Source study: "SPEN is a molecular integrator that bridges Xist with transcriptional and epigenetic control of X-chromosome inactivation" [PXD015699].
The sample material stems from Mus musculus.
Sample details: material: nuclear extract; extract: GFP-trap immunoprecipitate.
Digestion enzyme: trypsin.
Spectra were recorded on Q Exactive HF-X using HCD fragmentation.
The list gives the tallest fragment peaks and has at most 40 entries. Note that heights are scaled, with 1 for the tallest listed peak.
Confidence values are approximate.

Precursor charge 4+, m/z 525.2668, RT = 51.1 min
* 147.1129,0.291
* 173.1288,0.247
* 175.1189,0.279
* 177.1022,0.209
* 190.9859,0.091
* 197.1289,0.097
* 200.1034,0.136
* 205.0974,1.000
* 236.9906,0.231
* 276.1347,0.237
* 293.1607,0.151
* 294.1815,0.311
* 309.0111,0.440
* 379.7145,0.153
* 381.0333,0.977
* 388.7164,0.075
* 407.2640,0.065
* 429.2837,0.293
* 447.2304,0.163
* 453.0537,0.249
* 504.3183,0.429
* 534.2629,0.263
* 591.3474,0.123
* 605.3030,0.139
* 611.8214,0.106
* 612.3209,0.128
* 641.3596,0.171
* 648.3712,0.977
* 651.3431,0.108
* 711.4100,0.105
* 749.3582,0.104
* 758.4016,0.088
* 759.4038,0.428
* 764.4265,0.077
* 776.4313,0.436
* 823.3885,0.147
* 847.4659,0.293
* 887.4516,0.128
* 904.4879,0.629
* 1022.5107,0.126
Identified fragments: y1 +K 147.11 | y2 +F 294.18 | y5 +KDN 651.34 | y6 +L 764.43 | y8 +EE 1022.51 | y10^2 +SI 611.82 | y10^2 M+1 612.32
Best candidate: IKNNDYQSIEELKDNFK
Probability correct: 0.90
Mods: none
Formula: C92H144N24O32
Precursor mass error: +0.1 ppm
Explained intensity: 11%
Bonds covered: 6 of 16
Source protein: Bromodomain-containing protein 7 (Brd7, O88665)
Residues: 185-201
Taxon: Mus musculus
Order not shown by the fragments: I1-Q7, S8-I9, K13-N15